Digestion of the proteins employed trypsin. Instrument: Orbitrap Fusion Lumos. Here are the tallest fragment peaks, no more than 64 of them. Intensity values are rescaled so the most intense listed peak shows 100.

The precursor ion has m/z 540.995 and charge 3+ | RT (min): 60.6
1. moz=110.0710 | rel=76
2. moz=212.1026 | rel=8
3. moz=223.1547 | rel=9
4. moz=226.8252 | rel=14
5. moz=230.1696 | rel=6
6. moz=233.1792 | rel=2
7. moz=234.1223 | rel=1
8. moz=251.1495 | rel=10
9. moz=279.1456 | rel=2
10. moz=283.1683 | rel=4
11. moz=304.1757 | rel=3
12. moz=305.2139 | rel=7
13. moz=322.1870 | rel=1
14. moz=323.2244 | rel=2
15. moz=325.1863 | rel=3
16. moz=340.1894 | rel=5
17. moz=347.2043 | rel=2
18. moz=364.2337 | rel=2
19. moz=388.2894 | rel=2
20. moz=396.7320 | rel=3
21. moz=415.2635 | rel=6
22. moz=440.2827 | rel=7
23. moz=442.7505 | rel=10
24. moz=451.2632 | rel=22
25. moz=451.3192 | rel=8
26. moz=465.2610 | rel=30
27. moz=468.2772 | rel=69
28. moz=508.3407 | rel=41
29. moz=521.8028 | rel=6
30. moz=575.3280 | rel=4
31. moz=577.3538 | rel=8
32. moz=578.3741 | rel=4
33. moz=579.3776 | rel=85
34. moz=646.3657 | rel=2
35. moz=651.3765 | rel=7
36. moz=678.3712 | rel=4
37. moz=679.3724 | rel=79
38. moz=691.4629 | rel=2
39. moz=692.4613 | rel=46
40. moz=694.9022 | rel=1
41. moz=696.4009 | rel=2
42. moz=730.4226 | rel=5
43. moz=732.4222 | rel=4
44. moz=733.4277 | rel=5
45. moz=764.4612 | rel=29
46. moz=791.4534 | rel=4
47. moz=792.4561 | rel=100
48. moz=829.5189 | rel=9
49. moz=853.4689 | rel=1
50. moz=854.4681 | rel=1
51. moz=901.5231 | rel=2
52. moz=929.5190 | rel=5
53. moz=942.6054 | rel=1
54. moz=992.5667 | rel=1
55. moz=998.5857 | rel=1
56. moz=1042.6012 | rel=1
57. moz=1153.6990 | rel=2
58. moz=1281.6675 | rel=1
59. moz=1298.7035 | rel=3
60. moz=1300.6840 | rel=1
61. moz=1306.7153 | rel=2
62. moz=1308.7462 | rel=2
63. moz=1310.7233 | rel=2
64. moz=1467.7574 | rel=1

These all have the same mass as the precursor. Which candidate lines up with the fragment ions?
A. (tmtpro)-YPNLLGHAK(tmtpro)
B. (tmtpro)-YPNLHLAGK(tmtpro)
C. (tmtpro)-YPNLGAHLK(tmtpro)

Final answer: B, (tmtpro)-YPNLHLAGK(tmtpro). Matched fragment ions of the b and y series: 9 for A, 16 for B and 9 for C.

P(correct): 99%
Labelled peaks: 110.07 is immonium H; 212.10 is int. PN; 223.15 is int. LH-CO; 251.15 is int. LH; 305.21 is cleaved tag; 322.19 is int. HLA; 325.19 is int. PNL; 364.23 is int. LHL; 415.26 is y5²⁺; 440.28 is a1; 451.32 is y1; 465.26 is b5²⁺; 468.28 is b1; 508.34 is y2; 521.80 is b6²⁺; 575.33 is int. PNLHL; 577.35 is y8²⁺; 579.38 is y3; 646.37 is int. PNLHLA; 651.38 is a3; 679.37 is b3; 692.46 is y4; 764.46 is a4; 792.46 is b4; 829.52 is y5; 901.52 is a5; 929.52 is b5; 942.61 is y6; 1042.60 is b6; 1153.70 is y8